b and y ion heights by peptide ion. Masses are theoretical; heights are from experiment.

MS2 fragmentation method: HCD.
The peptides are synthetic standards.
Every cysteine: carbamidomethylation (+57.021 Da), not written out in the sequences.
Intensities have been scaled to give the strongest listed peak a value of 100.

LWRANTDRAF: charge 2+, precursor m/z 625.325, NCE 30
166.0863 [36][y(1)] 237.1234 [16][y(2)] 300.1707 [22][b(2)] 393.2245 [100][y(3)] 456.2718 [19][b(3)] 475.7438 [9][y(8)++] 507.2674 [90][b(8)++] 508.2514 [6][y(4)] 527.3089 [6][b(4)] 542.7859 [29][b(9)++]
568.7834 [14][y(9)++] 609.2991 [8][y(5)] 723.3420 [19][y(6)] 742.3995 [6][b(6)] 794.3792 [65][y(7)] 857.4265 [95][b(7)]

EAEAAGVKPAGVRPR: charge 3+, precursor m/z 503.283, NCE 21
201.0870 [14][b(2)] 330.1296 [14][b(3)] 440.7774 [21][y(8)++] 472.2038 [7][b(5)] 490.3116 [14][y(9)++] 518.8223 [100][y(10)++] 554.3409 [64][y(11)++] 589.8594 [57][y(12)++] 654.3807 [43][y(13)++]

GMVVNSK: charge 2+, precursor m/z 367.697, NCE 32
147.1128 [35][y(1)] 189.0692 [39][b(2)] 234.1448 [62][y(2)] 348.1878 [91][y(3)] 447.2562 [85][y(4)] 546.3246 [100][y(5)]

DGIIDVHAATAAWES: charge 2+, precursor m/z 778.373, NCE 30
106.0499 [8][y(1)] 173.0557 [2][b(2)] 235.0925 [17][y(2)] 286.1397 [24][b(3)] 399.2238 [2][b(4)] 421.1718 [11][y(3)] 446.7298 [1][b(9)++] 497.2536 [7][b(10)++] 514.2507 [5][b(5)] 532.7722 [6][b(11)++]
568.2908 [5][b(12)++] 613.3192 [4][b(6)] 661.3304 [3][b(13)++] 725.8517 [3][b(14)++] 750.3781 [18][b(7)] 821.4152 [22][b(8)] 892.4523 [27][b(9)] 993.5000 [18][b(10)] 1064.5371 [23][b(11)] 1135.5742 [100][b(12)]
1157.5222 [2][y(11)] 1270.6062 [3][y(12)] 1321.6536 [21][b(13)]

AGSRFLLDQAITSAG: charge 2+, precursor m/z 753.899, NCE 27
147.0764 [13][y(2)] 216.0979 [3][b(3)] 234.1084 [16][y(3)] 335.1561 [27][y(4)] 372.1990 [2][b(4)] 430.7349 [4][b(8)++] 448.2402 [5][y(5)] 519.2773 [4][y(6)] 530.2827 [100][b(10)++] 586.8248 [27][b(11)++]
632.3515 [13][b(6)] 637.3486 [45][b(12)++] 680.8646 [4][b(13)++] 716.3832 [2][b(14)++] 745.4355 [21][b(7)] 860.4625 [21][b(8)] 875.4469 [1][y(9)] 988.5211 [20][b(9)] 1059.5582 [72][b(10)] 1172.6422 [54][b(11)]
1273.6899 [15][b(12)] 1360.7219 [1][b(13)]

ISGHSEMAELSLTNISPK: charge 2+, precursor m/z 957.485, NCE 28
244.1656 [100][y(2)] 331.1976 [67][y(3)] 395.2037 [33][b(4)] 482.2358 [33][b(5)] 558.3246 [17][y(5)] 611.2784 [33][b(6)] 742.3188 [33][b(7)] 813.3560 [33][b(8)] 828.9167 [33][y(15)++] 857.4274 [33][y(16)++]
859.4883 [50][y(8)] 900.9435 [33][y(17)++] 942.3986 [33][b(9)] 972.5724 [33][y(9)] 1055.4827 [17][b(10)] 1101.6150 [33][y(10)] 1172.6521 [50][y(11)] 1303.6926 [33][y(12)] 1519.7672 [33][y(14)] 1583.7734 [17][b(15)]

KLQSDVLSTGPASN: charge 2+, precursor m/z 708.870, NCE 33
133.0608 [45][y(1)] 220.0928 [100][y(2)] 242.1863 [8][b(2)] 291.1299 [6][y(3)] 370.2449 [18][b(3)] 388.1827 [82][y(4)] 392.7318 [10][b(7)++] 436.2478 [4][b(8)++] 445.2041 [58][y(5)] 457.2769 [7][b(4)]
515.2824 [7][b(10)++] 546.2518 [18][y(6)] 563.8088 [3][b(11)++] 572.3038 [28][b(5)] 599.3273 [3][b(12)++] 633.2839 [15][y(7)] 642.8433 [3][b(13)++] 671.3723 [57][b(6)] 746.3679 [4][y(8)] 784.4564 [70][b(7)]
871.4883 [23][b(8)] 972.5360 [15][b(9)] 1029.5575 [59][b(10)] 1197.6473 [13][b(12)]